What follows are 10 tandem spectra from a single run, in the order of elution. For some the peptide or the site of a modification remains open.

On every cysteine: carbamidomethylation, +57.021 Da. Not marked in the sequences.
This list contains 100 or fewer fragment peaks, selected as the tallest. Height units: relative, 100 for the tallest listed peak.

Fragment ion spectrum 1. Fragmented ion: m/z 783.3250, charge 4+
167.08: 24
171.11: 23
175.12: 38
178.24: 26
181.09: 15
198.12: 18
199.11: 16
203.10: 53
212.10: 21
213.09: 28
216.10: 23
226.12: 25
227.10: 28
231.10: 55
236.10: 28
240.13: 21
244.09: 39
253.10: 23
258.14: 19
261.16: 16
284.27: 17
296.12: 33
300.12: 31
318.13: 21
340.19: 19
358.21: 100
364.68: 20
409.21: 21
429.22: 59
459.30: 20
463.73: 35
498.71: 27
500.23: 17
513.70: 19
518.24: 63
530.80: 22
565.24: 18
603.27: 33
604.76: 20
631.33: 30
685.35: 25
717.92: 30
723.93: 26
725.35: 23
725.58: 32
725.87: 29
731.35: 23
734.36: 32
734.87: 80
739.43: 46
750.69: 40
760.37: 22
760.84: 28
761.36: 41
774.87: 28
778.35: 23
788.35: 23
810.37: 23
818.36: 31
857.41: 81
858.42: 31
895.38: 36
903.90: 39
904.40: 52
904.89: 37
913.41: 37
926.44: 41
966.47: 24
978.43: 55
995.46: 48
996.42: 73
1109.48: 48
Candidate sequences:
1. TPDGGHSSQEIKSETSS[Phospho]NPSS[Phospho]PEICPNK, 0.30
2. TPDGGHSSQEIKSETS[Phospho]SNPSS[Phospho]PEICPNK, 0.20
3. TPDGGHSSQEIKS[Phospho]ETSSNPSS[Phospho]PEICPNK, 0.20
4. TPDGGHSSQEIKSET[Phospho]SSNPSS[Phospho]PEICPNK, 0.15
5. none of these, 0.15
Localization is not certain.
Assigned peaks under the best match: 171.11 is a2 | 181.09 is b2-H2O | 199.11 is b2 | 261.16 is y2 | 296.12 is b3-H2O | 300.12 is int(SET-H2O) | 318.13 is int(SET) | 358.21 is y3 | 429.22 is y7++ | 463.73 is y8-H3PO4++ | 498.71 is b10++ | 518.24 is y4 | 565.24 is b6 | 604.76 is y10++ | 631.33 is y5 | 760.37 is y6 | 857.41 is y7 | 904.89 is b17++ | 926.44 is y8-H3PO4 | 996.42 is b10 | 1109.48 is b11

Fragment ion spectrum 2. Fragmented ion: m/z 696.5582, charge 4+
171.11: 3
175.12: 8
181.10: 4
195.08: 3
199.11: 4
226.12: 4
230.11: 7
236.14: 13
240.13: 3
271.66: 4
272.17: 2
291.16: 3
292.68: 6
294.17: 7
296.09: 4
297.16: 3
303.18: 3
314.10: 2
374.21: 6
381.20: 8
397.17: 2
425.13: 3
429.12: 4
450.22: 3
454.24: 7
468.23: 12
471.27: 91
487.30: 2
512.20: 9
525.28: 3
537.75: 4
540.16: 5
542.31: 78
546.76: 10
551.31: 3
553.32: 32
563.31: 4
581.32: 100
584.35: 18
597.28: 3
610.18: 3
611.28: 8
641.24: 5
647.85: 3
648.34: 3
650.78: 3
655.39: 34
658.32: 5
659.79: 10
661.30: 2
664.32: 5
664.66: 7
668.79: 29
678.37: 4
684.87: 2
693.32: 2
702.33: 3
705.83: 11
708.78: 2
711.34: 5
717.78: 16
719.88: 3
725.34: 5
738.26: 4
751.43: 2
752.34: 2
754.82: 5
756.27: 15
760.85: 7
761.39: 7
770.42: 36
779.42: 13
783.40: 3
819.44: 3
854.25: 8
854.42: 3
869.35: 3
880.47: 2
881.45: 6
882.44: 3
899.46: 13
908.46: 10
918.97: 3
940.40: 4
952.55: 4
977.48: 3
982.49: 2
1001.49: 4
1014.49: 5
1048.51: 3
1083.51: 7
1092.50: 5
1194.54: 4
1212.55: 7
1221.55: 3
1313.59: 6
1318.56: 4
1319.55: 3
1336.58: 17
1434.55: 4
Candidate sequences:
1. TQNSCMEES[Phospho]PTAGDKDGPTLPSKPR, 0.75
2. TQNS[Phospho]CMEESPTAGDKDGPTLPSKPR, 0.05
3. none of these, 0.20
Localization is not certain.
Assigned peaks under the best match: 175.12 is y1 | 230.11 is b2 | 272.17 is y2 | 292.68 is y5++ | 487.30 is y4 | 584.35 is y5 | 719.88 is y14++ | 770.42 is y15++ | 952.55 is y9 | 982.49 is y19-H3PO4++

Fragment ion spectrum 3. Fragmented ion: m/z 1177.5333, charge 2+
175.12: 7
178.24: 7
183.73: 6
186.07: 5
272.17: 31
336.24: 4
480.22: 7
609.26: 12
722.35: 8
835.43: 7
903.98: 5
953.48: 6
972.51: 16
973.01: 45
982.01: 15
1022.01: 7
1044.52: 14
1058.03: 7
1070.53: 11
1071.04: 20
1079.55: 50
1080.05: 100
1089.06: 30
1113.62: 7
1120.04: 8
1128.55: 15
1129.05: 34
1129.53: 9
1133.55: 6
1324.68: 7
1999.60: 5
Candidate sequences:
1. VDHGAEIITQS[Phospho]PSRSSVAS[Phospho]PR, 0.35
2. VDHGAEIITQSPS[Phospho]RSSVAS[Phospho]PR, 0.10
3. VDHGAEIITQSPSRSS[Phospho]VAS[Phospho]PR, 0.10
4. VDHGAEIITQSPSRS[Phospho]SVAS[Phospho]PR, 0.10
5. none of these, 0.35
Localization is not certain.
Assigned peaks under the best match: 175.12 is y1 | 272.17 is y2 | 480.22 is b5 | 609.26 is b6 | 722.35 is b7 | 835.43 is b8 | 1128.55 is parent-H3PO4++ | 1129.05 is parent-H3PO4++ iso1 | 1133.55 is b11-H3PO4

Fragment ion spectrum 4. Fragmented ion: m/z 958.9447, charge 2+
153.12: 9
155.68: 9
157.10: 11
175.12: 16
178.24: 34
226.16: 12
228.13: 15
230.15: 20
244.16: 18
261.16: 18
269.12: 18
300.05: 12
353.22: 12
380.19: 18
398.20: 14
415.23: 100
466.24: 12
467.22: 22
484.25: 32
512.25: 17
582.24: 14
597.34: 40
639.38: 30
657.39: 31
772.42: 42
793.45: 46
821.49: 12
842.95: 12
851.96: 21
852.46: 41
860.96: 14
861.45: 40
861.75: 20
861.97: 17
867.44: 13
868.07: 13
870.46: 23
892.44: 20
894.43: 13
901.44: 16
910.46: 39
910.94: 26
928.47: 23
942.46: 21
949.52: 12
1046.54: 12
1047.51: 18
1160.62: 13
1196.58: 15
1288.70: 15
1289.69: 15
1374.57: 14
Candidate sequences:
1. VGASTKLDSS[Phospho]PVLS[Phospho]PGNK, 0.85
2. VGASTKLDS[Phospho]SPVLS[Phospho]PGNK, 0.15
Localization is not certain.
Assigned peaks under the best match: 157.10 is b2 | 228.13 is b3 | 261.16 is y2 | 269.12 is int(PGN) | 398.20 is b5-H2O | 415.23 is y4 | 484.25 is y5-H3PO4 | 582.24 is y5 | 597.34 is y6-H3PO4 | 639.38 is b7-H2O | 657.39 is b7 | 772.42 is b8 | 793.45 is y8-H3PO4 | 928.47 is b10-H3PO4

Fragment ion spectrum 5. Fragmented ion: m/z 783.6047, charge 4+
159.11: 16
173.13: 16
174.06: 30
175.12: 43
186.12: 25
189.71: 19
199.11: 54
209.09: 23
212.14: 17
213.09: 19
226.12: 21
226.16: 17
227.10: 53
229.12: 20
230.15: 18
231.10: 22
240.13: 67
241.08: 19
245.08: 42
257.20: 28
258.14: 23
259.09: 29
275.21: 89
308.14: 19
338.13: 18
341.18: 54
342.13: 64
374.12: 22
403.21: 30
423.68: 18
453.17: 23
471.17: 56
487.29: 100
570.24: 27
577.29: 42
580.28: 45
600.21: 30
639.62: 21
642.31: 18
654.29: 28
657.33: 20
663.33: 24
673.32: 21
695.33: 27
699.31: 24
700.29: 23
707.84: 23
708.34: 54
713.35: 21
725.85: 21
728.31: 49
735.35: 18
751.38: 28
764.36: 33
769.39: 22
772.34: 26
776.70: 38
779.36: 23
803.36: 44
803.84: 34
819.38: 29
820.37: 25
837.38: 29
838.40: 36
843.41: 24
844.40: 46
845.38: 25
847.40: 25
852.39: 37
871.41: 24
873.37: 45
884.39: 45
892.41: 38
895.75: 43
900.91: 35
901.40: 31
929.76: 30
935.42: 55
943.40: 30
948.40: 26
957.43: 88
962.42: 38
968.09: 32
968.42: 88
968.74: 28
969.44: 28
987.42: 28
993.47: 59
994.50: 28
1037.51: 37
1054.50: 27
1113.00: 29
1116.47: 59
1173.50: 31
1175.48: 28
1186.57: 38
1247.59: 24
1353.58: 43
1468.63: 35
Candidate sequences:
1. KTPEGRAS[Phospho]PALGSGHHDGSGDSLEMSSLDR, 0.80
2. KT[Phospho]PEGRASPALGSGHHDGSGDSLEMSSLDR, 0.10
Localization is not certain.
Assigned peaks under the best match: 175.12 is y1 | 212.14 is b2-H2O | 230.15 is b2 | 577.29 is y5 | 695.33 is b14++ | 708.34 is y6 | 779.36 is parent-NH3++++ | 803.36 is y15++ | 819.38 is y7-H2O | 837.38 is y7 | 968.09 is y28+++ | 968.42 is y28+++ iso1 | 987.42 is b9-NH3 | 1037.51 is y9 | 1113.00 is y22++ | 1353.58 is y13 | 1468.63 is y14

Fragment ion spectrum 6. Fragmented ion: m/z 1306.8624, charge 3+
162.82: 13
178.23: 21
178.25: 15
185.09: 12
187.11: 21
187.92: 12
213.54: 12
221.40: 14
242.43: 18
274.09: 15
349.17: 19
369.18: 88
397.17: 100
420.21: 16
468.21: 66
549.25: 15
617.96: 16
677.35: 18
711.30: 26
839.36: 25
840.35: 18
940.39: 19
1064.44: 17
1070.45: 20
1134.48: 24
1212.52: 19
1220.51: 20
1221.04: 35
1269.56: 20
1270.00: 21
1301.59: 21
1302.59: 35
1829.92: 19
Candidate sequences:
1. [Gln->pyro-Glu]-QADVADQQTTELPAENGETENQS[Phospho]PAS[Phospho]EEEKEAKSD, 0.65
2. [Gln->pyro-Glu]-QADVADQQTT[Phospho]ELPAENGETENQSPAS[Phospho]EEEKEAKSD, 0.05
3. [Gln->pyro-Glu]-QADVADQQTTELPAENGET[Phospho]ENQSPAS[Phospho]EEEKEAKSD, 0.05
4. none of these, 0.25
Localization is not certain.
Assigned peaks under the best match: 349.17 is y3 | 369.18 is a4 | 397.17 is b4 | 420.21 is y4 | 468.21 is b5 | 549.25 is y5 | 677.35 is y6 | 711.30 is b7 | 839.36 is b8 | 1301.59 is y12-H3PO4

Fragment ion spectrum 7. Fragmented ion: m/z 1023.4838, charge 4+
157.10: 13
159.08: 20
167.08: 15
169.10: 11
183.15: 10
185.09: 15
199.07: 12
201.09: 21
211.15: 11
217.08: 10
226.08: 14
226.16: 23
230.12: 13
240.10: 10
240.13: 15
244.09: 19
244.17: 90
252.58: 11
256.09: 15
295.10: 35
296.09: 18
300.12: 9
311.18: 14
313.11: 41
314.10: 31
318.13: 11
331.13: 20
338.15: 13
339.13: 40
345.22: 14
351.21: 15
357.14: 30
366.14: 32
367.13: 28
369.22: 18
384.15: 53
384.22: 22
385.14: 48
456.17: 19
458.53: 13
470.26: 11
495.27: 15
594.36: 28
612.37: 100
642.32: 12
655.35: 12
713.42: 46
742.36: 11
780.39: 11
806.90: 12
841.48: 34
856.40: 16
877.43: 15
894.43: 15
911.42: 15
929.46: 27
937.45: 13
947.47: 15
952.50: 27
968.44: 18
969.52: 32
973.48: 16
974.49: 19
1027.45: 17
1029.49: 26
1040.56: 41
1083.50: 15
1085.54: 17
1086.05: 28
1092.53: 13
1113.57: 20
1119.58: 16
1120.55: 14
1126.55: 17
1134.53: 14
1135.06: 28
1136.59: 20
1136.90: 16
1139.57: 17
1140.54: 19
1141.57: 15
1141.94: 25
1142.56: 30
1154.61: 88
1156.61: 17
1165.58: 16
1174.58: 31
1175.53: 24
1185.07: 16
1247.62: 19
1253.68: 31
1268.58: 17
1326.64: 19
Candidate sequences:
1. ENSAAPS[Phospho]PGRPQSAS[Phospho]PAKEEQKSETLVNAQQTPLGTPK, 0.55
2. ENSAAPS[Phospho]PGRPQS[Phospho]ASPAKEEQKSETLVNAQQTPLGTPK, 0.15
3. ENSAAPSPGRPQS[Phospho]AS[Phospho]PAKEEQKSETLVNAQQTPLGTPK, 0.05
4. ENSAAPS[Phospho]PGRPQSASPAKEEQKS[Phospho]ETLVNAQQTPLGTPK, 0.05
5. none of these, 0.20
Localization is not certain.
Assigned peaks under the best match: 159.08 is int(SA) | 169.10 is int(AP) | 183.15 is int(PL-CO) | 199.07 is int(SE-H2O) | 211.15 is int(PL) | 217.08 is int(SE) | 226.08 is b2-H2O | 226.16 is y2-H2O | 230.12 is int(QT) | 240.13 is int(AAP) | 244.09 is b2 | 244.17 is y2 | 300.12 is int(SET-H2O) | 311.18 is int(PGR) | 313.11 is b3-H2O | 314.10 is b3-NH3 | 318.13 is int(SET) | 331.13 is b3 | 345.22 is y3 | 384.15 is b4-H2O | 384.22 is y4-H2O | 385.14 is b4-NH3 | 456.17 is b5-NH3 | 594.36 is y6-H2O | 612.37 is y6 | 713.42 is y7 | 841.48 is y8 | 952.50 is y9-NH3 | 969.52 is y9 | 1027.45 is b20-H3PO4++ | 1040.56 is y10 | 1136.59 is y11-H2O | 1154.61 is y11 | 1174.58 is y32+++ | 1253.68 is y12

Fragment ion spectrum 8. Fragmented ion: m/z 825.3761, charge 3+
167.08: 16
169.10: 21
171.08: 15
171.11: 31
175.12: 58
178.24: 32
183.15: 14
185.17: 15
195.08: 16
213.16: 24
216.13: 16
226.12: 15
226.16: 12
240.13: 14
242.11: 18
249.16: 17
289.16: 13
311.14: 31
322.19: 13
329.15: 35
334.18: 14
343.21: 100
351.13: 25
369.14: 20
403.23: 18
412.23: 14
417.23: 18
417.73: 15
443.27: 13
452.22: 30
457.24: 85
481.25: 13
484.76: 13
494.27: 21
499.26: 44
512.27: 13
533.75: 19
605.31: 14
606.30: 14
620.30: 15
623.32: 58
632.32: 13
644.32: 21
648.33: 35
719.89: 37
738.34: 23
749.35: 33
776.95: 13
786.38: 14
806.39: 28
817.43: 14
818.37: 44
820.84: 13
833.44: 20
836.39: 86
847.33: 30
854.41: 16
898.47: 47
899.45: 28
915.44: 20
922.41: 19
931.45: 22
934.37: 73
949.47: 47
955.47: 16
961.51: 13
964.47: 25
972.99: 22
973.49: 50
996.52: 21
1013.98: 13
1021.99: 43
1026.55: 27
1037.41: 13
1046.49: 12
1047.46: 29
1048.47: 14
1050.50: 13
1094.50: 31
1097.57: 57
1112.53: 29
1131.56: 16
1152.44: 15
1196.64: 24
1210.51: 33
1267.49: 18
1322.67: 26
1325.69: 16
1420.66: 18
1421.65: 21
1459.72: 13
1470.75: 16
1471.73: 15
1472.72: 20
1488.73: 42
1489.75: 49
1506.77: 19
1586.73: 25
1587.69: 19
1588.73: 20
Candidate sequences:
1. GLYPGSSKPS[Phospho]PIYISSYSS[Phospho]PAR, 0.50
2. GLYPGS[Phospho]SKPSPIYISSYSS[Phospho]PAR, 0.30
3. GLYPGSS[Phospho]KPSPIYISSYSS[Phospho]PAR, 0.15
Localization is not certain.
Assigned peaks under the best match: 171.11 is b2 | 175.12 is y1 | 242.11 is int(PGS) | 329.15 is int(PGSS) | 334.18 is b3 | 343.21 is y3 | 412.23 is y4-H3PO4 | 457.24 is int(PGSSK) | 499.26 is y5-H3PO4 | 644.32 is b7-H2O | 749.35 is y7-H3PO4 | 836.39 is y8-H3PO4 | 847.33 is y7 | 934.37 is y8 | 949.47 is y9-H3PO4 | 1021.99 is y19-H3PO4++ | 1047.46 is y9 | 1112.53 is y10-H3PO4 | 1210.51 is y10 | 1322.67 is y12-H3PO4 | 1420.66 is y12 | 1421.65 is y12 iso1 | 1586.73 is y14-H3PO4
Probably co-isolated: LVLEVAQHLGESTVR, charge 2, m/z 825.97; its peaks: 213.16 is b2 | 648.33 is y6 | 1097.57 is y10 | 1196.64 is y11 | 1325.69 is y12

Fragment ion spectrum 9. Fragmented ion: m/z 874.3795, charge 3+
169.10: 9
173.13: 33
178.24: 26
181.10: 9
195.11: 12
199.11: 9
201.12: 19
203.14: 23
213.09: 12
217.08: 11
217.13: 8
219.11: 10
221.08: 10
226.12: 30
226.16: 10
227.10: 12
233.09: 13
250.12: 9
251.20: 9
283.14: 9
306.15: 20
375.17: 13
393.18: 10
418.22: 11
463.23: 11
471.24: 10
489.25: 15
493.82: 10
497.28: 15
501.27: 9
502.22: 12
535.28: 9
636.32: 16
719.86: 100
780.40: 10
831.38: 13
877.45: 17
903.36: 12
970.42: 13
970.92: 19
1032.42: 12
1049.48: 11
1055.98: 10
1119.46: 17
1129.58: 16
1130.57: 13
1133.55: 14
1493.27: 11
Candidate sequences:
1. DKEETEGNESSEATS[Phospho]PVNAIYSLA, 0.35
2. DKEETEGNESSEATSPVNAIY[Phospho]SLA, 0.05
3. DKEETEGNESS[Phospho]EATSPVNAIYSLA, 0.05
4. DKEETEGNESSEAT[Phospho]SPVNAIYSLA, 0.05
5. none of these, 0.50
Localization is not certain.
Assigned peaks under the best match: 203.14 is y2 | 226.12 is b2-H2O | 227.10 is b2-NH3 | 502.22 is b4 | 903.36 is b8 | 1032.42 is b9 | 1119.46 is b10

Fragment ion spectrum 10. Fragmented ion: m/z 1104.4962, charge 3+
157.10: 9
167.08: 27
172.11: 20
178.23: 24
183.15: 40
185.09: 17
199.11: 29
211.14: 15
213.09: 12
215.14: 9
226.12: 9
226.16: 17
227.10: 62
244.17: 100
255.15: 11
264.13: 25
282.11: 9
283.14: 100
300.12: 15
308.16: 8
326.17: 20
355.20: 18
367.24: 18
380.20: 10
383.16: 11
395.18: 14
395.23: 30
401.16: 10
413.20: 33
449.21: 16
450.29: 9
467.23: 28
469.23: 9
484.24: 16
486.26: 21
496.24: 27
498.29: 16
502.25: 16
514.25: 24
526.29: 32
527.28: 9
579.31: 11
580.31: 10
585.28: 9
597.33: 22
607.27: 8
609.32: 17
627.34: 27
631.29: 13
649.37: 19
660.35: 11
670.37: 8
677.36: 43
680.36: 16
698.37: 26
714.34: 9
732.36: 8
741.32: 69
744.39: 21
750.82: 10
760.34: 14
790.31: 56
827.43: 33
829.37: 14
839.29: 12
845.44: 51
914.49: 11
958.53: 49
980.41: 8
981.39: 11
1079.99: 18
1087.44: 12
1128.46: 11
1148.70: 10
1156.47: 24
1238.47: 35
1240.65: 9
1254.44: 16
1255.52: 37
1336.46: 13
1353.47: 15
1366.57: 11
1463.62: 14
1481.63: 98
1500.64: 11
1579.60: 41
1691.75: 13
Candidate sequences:
1. TPDSLIAFIPGQPSPIPEVS[Phospho]EES[Phospho]EEEEPK, 0.99
Assigned peaks: 199.11 is b2 | 226.16 is y2-H2O | 244.17 is y2 | 282.11 is int(PDS-H2O) | 283.14 is int(PGQ) | 300.12 is int(PDS) | 326.17 is int(PEV) | 355.20 is y3-H2O | 383.16 is b4-H2O | 395.23 is int(PSPI) | 401.16 is b4 | 413.20 is int(PDSL) | 467.23 is int(PGQPS) | 484.24 is y4-H2O | 486.26 is a5 | 496.24 is b5-H2O | 502.25 is y4 | 514.25 is b5 | 526.29 is int(PDSLI) | 597.33 is int(PDSLIA) | 609.32 is b6-H2O | 627.34 is b6 | 631.29 is y5 | 680.36 is b7-H2O | 698.37 is b7 | 760.34 is y6 | 790.31 is y13-H3PO4++ | 827.43 is b8-H2O | 839.29 is y13++ | 845.44 is b8 | 958.53 is b9 | 1087.44 is y9-H3PO4 | 1240.65 is b12 | 1254.44 is y10-H3PO4 | 1579.60 is y13-H3PO4

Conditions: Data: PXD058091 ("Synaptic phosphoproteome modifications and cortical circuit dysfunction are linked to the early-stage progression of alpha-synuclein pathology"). Sample: Mus musculus. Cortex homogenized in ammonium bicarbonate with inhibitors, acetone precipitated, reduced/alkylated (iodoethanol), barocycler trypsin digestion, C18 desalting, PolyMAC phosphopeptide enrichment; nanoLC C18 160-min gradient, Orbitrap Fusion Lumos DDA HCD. Conditions of this sample: strain: C57; material: sensorimotor cortex homogenate; treatment: monomeric alpha-synuclein (control); time: 3 months post-injection; extract: phosphopeptide enrichment (PolyMAC). Cleaved with trypsin. Tandem mass spectra were obtained on Orbitrap Fusion Lumos by means of HCD fragmentation.